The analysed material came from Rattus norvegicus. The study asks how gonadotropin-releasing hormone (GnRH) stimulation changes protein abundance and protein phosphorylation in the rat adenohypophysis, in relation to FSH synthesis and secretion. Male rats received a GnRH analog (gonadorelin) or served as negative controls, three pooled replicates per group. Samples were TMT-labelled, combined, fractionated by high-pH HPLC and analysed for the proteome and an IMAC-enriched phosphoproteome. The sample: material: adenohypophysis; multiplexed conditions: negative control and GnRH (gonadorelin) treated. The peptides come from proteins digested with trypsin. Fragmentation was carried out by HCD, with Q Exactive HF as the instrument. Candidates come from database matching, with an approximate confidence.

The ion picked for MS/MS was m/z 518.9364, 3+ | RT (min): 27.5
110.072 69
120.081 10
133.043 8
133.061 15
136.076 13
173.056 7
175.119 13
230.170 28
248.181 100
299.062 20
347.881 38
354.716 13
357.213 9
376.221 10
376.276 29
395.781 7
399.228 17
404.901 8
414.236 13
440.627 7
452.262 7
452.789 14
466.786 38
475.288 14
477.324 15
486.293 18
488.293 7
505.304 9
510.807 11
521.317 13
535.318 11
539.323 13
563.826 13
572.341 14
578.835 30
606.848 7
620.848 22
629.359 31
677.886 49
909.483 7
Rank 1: (tmt)-EIVHIQAGQC(cam)GN (speculative); else (tmt)-EIVHLQAGQC(cam)GN (speculative)
Neutral mass: 1553.787 Da
Fragment annotation (first sequence): 110.072 is immonium H, 133.043 is immonium C(cam), 133.061 is y1, 173.056 is y2-NH3, 230.170 is tag ion, 354.716 is b4++, 475.288 is b6++, 510.807 is b7++, 539.323 is b8++